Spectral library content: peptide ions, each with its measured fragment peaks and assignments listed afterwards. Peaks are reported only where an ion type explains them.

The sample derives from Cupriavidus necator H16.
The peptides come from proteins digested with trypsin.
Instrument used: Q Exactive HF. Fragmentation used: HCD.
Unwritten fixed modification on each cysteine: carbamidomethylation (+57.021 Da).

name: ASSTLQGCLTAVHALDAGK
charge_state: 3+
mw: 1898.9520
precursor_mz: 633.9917
x: [131.0817, 147.1127, 159.0766, 187.1443, 204.1346, 215.1391, 218.0597, 228.0980, 242.1502, 275.1714, 329.1459, 346.1181, 356.1932, 390.1987, 432.2450, 442.2302, 491.7701, 503.2828, 548.3126, 574.3201, 656.8375, 711.3785, 711.8615, 712.3549, 720.8675, 777.4088, 777.9103, 810.4545, 871.4485, 881.4846, 982.5325, 1095.6188, 1255.6362, 1312.6685]
y: [33, 24, 42, 23, 25, 23, 23, 21, 27, 69, 41, 14, 15, 29, 15, 15, 18, 22, 12, 37, 100, 82, 47, 94, 44, 32, 35, 31, 12, 49, 66, 28, 15, 40]
assignment: ["a2", "y1", "b2", "TL-28 internal", "y2", "TL internal", "GC internal", "b3-18", "LQ internal", "y3", "b4-18", "QGC internal", "y7(2+)", "y4", "y9-18(2+)", "b5-18", "y10(2+)", "y5", "y11(2+)", "y6", "y13(2+)", "y7", "y14-18(2+)", "y14-17(2+)", "y14(2+)", "y15(2+)", "y15(2+) M+1", "y8", "y17(2+)", "y9", "y10", "y11", "y12", "y13"]
Conf.: near certain

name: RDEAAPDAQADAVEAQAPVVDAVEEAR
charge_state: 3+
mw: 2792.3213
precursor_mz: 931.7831
x: [197.1286, 200.1034, 213.0873, 229.1183, 246.1567, 284.1242, 311.1352, 329.1456, 375.1982, 412.1829, 413.6877, 472.2154, 477.7186, 504.2410, 513.2362, 542.7855, 543.2509, 570.7510, 578.3051, 598.2463, 606.2682, 655.8021, 674.3463, 720.3220, 755.3307, 755.8434, 789.3734, 819.8708, 826.3718, 846.8840, 855.3906, 888.4429, 954.4280, 987.5093, 1025.4631, 1084.5636, 1140.4917, 1155.6011, 1211.5289, 1266.6335, 1282.6021, 1283.6599, 1310.5980, 1354.6968, 1439.6431, 1483.7396, 1510.6736, 1582.7987, 1638.7452, 1681.7727, 1709.7753]
y: [4, 6, 2, 3, 4, 1, 3, 3, 2, 5, 2, 3, 5, 4, 5, 9, 29, 11, 4, 9, 19, 8, 8, 9, 6, 5, 11, 3, 6, 1, 15, 13, 8, 3, 6, 100, 10, 24, 16, 6, 2, 14, 13, 10, 6, 12, 6, 1, 4, 2, 10]
assignment: ["PV internal", "AQ internal", "PD internal", "VE internal", "y2", "APD internal", "EAQ-18 internal", "EAQ internal", "y3", "PDAQ internal", "b8(2+)", "b4", "b9(2+)", "y4", "b10(2+)", "y10(2+)", "b5", "b11(2+)", "y11(2+)", "PDAQAD internal", "b12(2+)", "b13(2+)", "y6", "b14(2+)", "b7", "b15(2+)", "y7", "b16(2+)", "b8", "b17-17(2+)", "b17(2+)", "y8", "b9", "y9", "b10", "y10", "b11", "y11", "b12", "y12-17", "a13", "y12", "b13", "y13", "b14", "y14", "b15", "y15", "b16", "a17", "b17"]
Conf.: near certain

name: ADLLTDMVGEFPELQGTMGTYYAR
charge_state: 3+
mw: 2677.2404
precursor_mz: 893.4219
x: [187.0712, 199.1079, 199.1806, 215.1394, 227.1027, 227.1754, 242.1498, 243.1338, 246.1559, 286.1395, 300.1553, 340.1864, 342.2028, 374.1722, 409.2194, 413.2401, 468.2455, 565.2591, 572.2813, 629.3126, 673.3245, 730.3516, 734.8480, 743.8540, 760.3550, 808.3798, 817.3909, 841.4124, 859.4248, 861.3920, 916.4453, 962.4395, 1001.4459, 1019.4612, 1045.4891, 1129.5046, 1130.4994, 1147.5192, 1174.5450, 1192.5554, 1260.6047, 1389.6479, 1468.6863, 1486.7009]
y: [9, 10, 11, 8, 28, 21, 10, 11, 9, 7, 33, 14, 6, 6, 10, 9, 18, 8, 13, 9, 15, 63, 14, 28, 13, 6, 15, 7, 19, 35, 9, 20, 13, 100, 11, 11, 14, 50, 6, 11, 20, 8, 9, 29]
assignment: ["b2", "PE-28 internal", "LL-28 internal", "LT internal", "PE internal", "LL internal", "LQ internal", "EL internal", "y2", "VGE internal", "b3", "PEL internal", "DLL internal", "EFP internal", "y3", "b4", "PELQ internal", "y10-18(2+)", "y4", "b6", "y5", "y6", "y13-18(2+)", "y13(2+)", "b7", "y14-18(2+)", "y14(2+)", "b8-18", "b8", "y7", "b9", "y8", "y9-18", "y9", "b10", "y10-18", "y10-17", "y10", "b11-18", "b11", "y11", "y12", "y13-18", "y13"]
Conf.: near certain

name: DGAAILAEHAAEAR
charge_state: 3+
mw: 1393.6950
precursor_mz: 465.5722
x: [101.0713, 110.0715, 115.0869, 129.0659, 143.0818, 145.0608, 173.0559, 173.0923, 175.1190, 199.1808, 200.1028, 201.0874, 209.1032, 216.0980, 226.0819, 227.1756, 244.0929, 246.1561, 267.1079, 297.1192, 298.2122, 314.1708, 315.1296, 327.6695, 338.1453, 375.1985, 383.1858, 392.1910, 409.1821, 427.7094, 446.2354, 451.2298, 484.2514, 517.2731, 540.7939, 576.3123, 611.8309, 654.3318, 783.3747, 854.4118, 967.4962]
y: [3, 14, 5, 3, 4, 25, 100, 3, 8, 14, 5, 4, 4, 10, 4, 10, 68, 30, 4, 8, 13, 4, 25, 38, 7, 4, 12, 15, 4, 47, 19, 3, 82, 41, 30, 31, 6, 42, 28, 44, 21]
assignment: ["GA-28 internal", "Imm-H", "AA-28 internal", "GA internal", "AA internal", "a2", "b2", "AE-28 internal", "y1", "IL-28 internal", "GAA internal", "AE internal", "HA internal", "a3", "b3-18", "IL internal", "b3", "y2", "EH internal", "b4-18", "AIL internal", "LAE internal", "b4", "y6(2+)", "AEH internal", "y3", "y7-18(2+)", "y7(2+)", "AEHA internal", "y8(2+)", "y4", "LAEH internal", "y9(2+)", "y5", "y10(2+)", "y11(2+)", "y12(2+)", "y6", "y7", "y8", "y9"]
Conf.: near certain

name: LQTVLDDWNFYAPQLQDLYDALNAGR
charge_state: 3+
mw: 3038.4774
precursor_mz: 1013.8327
x: [226.1185, 232.1403, 242.1498, 297.1554, 303.1772, 325.1866, 339.2025, 343.1974, 357.1762, 417.2201, 424.2550, 442.2653, 467.2610, 530.3041, 582.2882, 601.3416, 670.3791, 695.3717, 716.3685, 778.8893, 785.4044, 787.4026, 787.9001, 822.9208, 823.4203, 879.4316, 992.5201, 1067.5171, 1068.5072, 1085.5275, 1107.5438, 1214.5852, 1218.5771, 1232.5956, 1235.6021, 1348.6903, 1349.6881, 1377.6501, 1448.6815, 1449.6796, 1466.6926, 1573.7972, 1574.7935, 1644.8347, 1645.8319]
y: [79, 15, 30, 8, 27, 12, 30, 14, 12, 29, 12, 9, 27, 16, 41, 39, 7, 8, 44, 17, 9, 77, 100, 12, 17, 67, 35, 7, 10, 19, 63, 11, 17, 25, 51, 43, 46, 8, 9, 14, 15, 74, 87, 15, 20]
assignment: ["PQ internal", "y2", "b2", "APQ internal", "y3", "b3-18", "PQL internal", "b3", "LQD internal", "y4", "b4-18", "b4", "PQLQ internal", "y5", "PQLQD internal", "y6", "b6", "PQLQDL internal", "y7", "y14-17(2+)", "b7", "y14(2+)", "y14(2+) M+1", "y15(2+)", "y15(2+) M+1", "y8", "y9", "b9-18", "b9-17", "b9", "y10", "b10-18", "y11-17", "b10", "y11", "y12", "y12 M+1", "b11-18", "b12-18", "b12-17", "b12", "y14", "y14 M+1", "y15", "y15 M+1"]
Conf.: near certain

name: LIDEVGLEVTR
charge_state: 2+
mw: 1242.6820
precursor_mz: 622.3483
x: [86.0970, 143.1181, 158.0925, 171.1129, 175.1192, 199.1808, 201.1237, 217.0822, 227.1755, 229.1185, 245.0770, 259.1400, 276.1666, 300.1551, 330.1655, 342.2025, 344.1453, 358.1607, 375.2353, 399.2239, 401.1661, 443.2507, 457.2293, 471.2451, 504.2776, 542.3191, 570.3120, 617.3616, 674.3834, 773.4518, 884.4808, 902.4943, 999.5117, 1017.5214, 1130.6044]
y: [81, 1, 1, 2, 6, 95, 2, 3, 27, 6, 17, 2, 4, 1, 1, 17, 10, 9, 7, 2, 2, 4, 7, 11, 11, 2, 1, 8, 74, 33, 3, 20, 2, 100, 6]
assignment: ["Imm-L/I", "GL-28 internal", "y1-17", "GL internal", "y1", "a2", "VT internal", "DE-28 internal", "b2", "ID internal", "DE internal", "y2-17", "y2", "GLE internal", "EVT internal", "b3", "DEV internal", "IDE internal", "y3", "EVGL internal", "DEVG internal", "a4", "IDEV internal", "b4", "y4", "a5", "b5", "y5", "y6", "y7", "y8-18", "y8", "y9-18", "y9", "y10"]
Conf.: near certain